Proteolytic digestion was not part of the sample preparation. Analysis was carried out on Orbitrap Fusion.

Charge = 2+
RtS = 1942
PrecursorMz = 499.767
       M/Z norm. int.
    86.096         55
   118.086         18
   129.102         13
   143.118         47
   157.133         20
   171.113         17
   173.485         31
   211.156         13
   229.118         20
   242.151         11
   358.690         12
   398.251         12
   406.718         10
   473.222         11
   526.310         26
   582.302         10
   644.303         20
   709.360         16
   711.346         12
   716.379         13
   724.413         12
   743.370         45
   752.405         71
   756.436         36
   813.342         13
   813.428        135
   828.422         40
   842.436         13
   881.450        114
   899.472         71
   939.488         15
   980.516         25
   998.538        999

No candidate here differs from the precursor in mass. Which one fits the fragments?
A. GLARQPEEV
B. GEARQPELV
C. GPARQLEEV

(A)

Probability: 0.99
Peak identities:
  881.45 b8
  752.41 b7
  86.10 L/I immonium
  143.12 a2
  828.42 y7
  526.31 b5
  229.12 y2-H2O
  118.09 y1
  171.11 b2
  398.25 b4
  724.41 a7
  242.15 b3
  473.22 y4